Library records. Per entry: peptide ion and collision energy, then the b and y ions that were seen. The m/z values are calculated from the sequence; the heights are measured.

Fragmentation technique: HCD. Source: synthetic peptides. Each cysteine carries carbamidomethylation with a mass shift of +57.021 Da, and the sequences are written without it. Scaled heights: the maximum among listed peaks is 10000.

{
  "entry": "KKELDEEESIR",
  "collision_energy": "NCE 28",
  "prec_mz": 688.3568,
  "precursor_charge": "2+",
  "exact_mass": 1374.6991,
  "mz_values": [175.119, 257.197, 288.203, 375.235, 386.240, 499.324, 504.278, 614.351, 624.309, 633.320, 743.393, 762.363, 872.436, 877.390, 990.474, 1001.479, 1119.516, 1201.595, 1247.611],
  "intensity_values": [1000, 2500, 200, 1000, 1100, 1000, 900, 1899, 10000, 1000, 500, 2900, 400, 2900, 3899, 500, 8701, 500, 2200],
  "assignment": ["y(1)", "b(2)", "y(2)", "y(3)", "b(3)", "b(4)", "y(4)", "b(5)", "y(10)++", "y(5)", "b(6)", "y(6)", "b(7)", "y(7)", "y(8)", "b(8)", "y(9)", "b(10)", "y(10)"]
}

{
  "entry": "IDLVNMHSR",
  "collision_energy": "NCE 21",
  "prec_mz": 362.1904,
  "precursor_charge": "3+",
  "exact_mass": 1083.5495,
  "mz_values": [175.119, 200.109, 229.118, 262.151, 265.629, 322.650, 372.185, 399.210, 428.727, 486.240, 530.250, 644.293, 743.362],
  "intensity_values": [400, 100, 4199, 900, 200, 1899, 3999, 1500, 4900, 10000, 1300, 5801, 2600],
  "assignment": ["y(1)", "y(3)++", "b(2)", "y(2)", "y(4)++", "y(5)++", "y(6)++", "y(3)", "y(7)++", "y(8)++", "y(4)", "y(5)", "y(6)"]
}

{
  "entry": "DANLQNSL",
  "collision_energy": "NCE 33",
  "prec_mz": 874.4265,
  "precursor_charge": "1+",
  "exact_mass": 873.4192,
  "mz_values": [187.071, 219.134, 301.114, 333.177, 414.198, 461.235, 542.257, 656.300, 743.332],
  "intensity_values": [2300, 700, 10000, 400, 3799, 500, 400, 200, 200],
  "assignment": ["b(2)", "y(2)", "b(3)", "y(3)", "b(4)", "y(4)", "b(5)", "b(6)", "b(7)"]
}

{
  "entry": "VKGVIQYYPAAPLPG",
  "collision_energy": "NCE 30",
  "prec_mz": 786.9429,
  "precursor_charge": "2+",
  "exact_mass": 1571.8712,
  "mz_values": [173.092, 286.176, 383.229, 454.266, 524.795, 525.303, 560.313, 595.832, 622.356, 644.358, 785.419, 788.466, 951.530, 1119.620, 1190.657, 1400.794],
  "intensity_values": [10000, 200, 700, 200, 100, 100, 200, 100, 400, 200, 100, 500, 1100, 200, 1000, 700],
  "assignment": ["y(2)", "y(3)", "y(4)", "y(5)", "b(9)++", "y(6)", "b(10)++", "b(11)++", "y(7)", "b(12)++", "y(8)", "b(7)", "b(8)", "b(10)", "b(11)", "b(13)"]
}

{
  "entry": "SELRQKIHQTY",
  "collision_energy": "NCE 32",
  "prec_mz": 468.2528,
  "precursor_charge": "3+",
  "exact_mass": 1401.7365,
  "mz_values": [182.081, 217.082, 283.129, 411.187, 428.256, 486.267, 496.785, 537.296, 548.246, 560.815, 593.838, 611.339, 614.326, 658.359, 742.421, 855.505],
  "intensity_values": [10000, 3999, 2600, 300, 400, 1500, 9902, 900, 600, 2700, 2300, 1899, 1200, 1000, 1200, 1000],
  "assignment": ["y(1)", "b(2)", "y(2)", "y(3)", "b(7)++", "b(4)", "b(8)++", "y(8)++", "y(4)", "b(9)++", "y(9)++", "b(10)++", "b(5)", "y(10)++", "b(6)", "b(7)"]
}

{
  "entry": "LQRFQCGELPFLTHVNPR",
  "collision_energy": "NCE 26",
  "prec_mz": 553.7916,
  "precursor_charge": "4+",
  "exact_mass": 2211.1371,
  "mz_values": [242.150, 272.172, 273.163, 311.675, 337.193, 360.870, 362.198, 386.215, 398.251, 398.565, 417.208, 418.741, 445.719, 485.283, 492.275, 510.240, 513.929, 540.801, 566.782, 597.343, 622.342, 657.672, 661.864, 673.378, 688.843, 690.375, 700.358, 723.390, 770.390, 833.409, 834.420, 836.474, 890.430, 983.542, 1019.473, 1080.595, 1132.557],
  "intensity_values": [500, 400, 100, 400, 600, 1600, 500, 600, 400, 400, 400, 500, 300, 900, 600, 1801, 400, 10000, 700, 2200, 1000, 2900, 600, 1000, 200, 2200, 3000, 1400, 1300, 200, 100, 600, 200, 300, 1500, 600, 400],
  "assignment": ["b(2)", "y(2)", "b(4)++", "y(5)++", "b(5)++", "y(9)+++", "y(6)++", "y(3)", "b(3)", "y(10)+++", "b(6)++", "y(7)++", "b(7)++", "y(4)", "y(8)++", "b(8)++", "y(13)+++", "y(9)++", "b(9)++", "y(10)++", "y(5)", "y(16)+++", "y(11)++", "b(5)", "b(11)++", "y(12)++", "y(17)+++", "y(6)", "y(13)++", "b(6)", "y(14)++", "y(7)", "b(7)", "y(8)", "b(8)", "y(9)", "b(9)"]
}

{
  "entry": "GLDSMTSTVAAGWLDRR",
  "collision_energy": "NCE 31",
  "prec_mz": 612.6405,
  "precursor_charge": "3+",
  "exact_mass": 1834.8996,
  "mz_values": [171.113, 175.119, 286.140, 331.220, 373.172, 522.291, 572.815, 616.331, 666.855, 732.375, 775.891, 833.404],
  "intensity_values": [1600, 600, 700, 1200, 300, 100, 400, 1801, 5098, 2700, 4900, 10000],
  "assignment": ["b(2)", "y(1)", "b(3)", "y(2)", "b(4)", "y(9)++", "y(10)++", "y(11)++", "y(12)++", "y(13)++", "y(14)++", "y(15)++"]
}

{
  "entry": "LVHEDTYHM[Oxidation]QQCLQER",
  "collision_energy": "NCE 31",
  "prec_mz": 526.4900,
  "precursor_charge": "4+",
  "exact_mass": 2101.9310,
  "mz_values": [175.119, 297.648, 304.162, 350.219, 353.171, 424.189, 432.220, 466.875, 479.261, 498.233, 545.304, 571.750, 635.780, 695.336, 699.809, 705.335, 779.824, 995.458],
  "intensity_values": [1400, 100, 2600, 900, 200, 800, 10000, 1100, 200, 700, 4800, 1000, 4099, 200, 4500, 2300, 1000, 200],
  "assignment": ["y(1)", "b(5)++", "y(2)", "b(3)", "y(5)++", "b(10)+++", "y(3)", "b(11)+++", "b(4)", "b(8)++", "y(4)", "b(9)++", "b(10)++", "b(6)", "b(11)++", "y(5)", "b(12)++", "b(8)"]
}

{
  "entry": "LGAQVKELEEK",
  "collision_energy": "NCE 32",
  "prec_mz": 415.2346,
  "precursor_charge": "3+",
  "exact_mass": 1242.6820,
  "mz_values": [147.113, 171.113, 242.150, 276.155, 370.208, 388.213, 405.198, 437.748, 501.777, 518.282, 537.295, 565.806, 647.325, 726.414, 775.420, 874.488, 1002.547],
  "intensity_values": [4399, 1600, 200, 4399, 400, 400, 1300, 400, 1000, 2600, 2000, 10000, 3899, 1200, 6499, 4800, 800],
  "assignment": ["y(1)", "b(2)", "b(3)", "y(2)", "b(4)", "y(6)++", "y(3)", "y(7)++", "y(8)++", "y(4)", "y(9)++", "y(10)++", "y(5)", "b(7)", "y(6)", "y(7)", "y(8)"]
}

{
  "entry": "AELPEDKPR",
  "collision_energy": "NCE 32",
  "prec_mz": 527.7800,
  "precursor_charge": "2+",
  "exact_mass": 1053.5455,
  "mz_values": [175.119, 201.087, 272.172, 314.171, 371.198, 400.267, 427.740, 492.261, 515.294, 644.336, 741.389, 854.473],
  "intensity_values": [100, 5000, 400, 500, 7900, 1300, 2500, 200, 1000, 1100, 10000, 1300],
  "assignment": ["y(1)", "b(2)", "y(2)", "b(3)", "y(6)++", "y(3)", "y(7)++", "y(8)++", "y(4)", "y(5)", "y(6)", "y(7)"]
}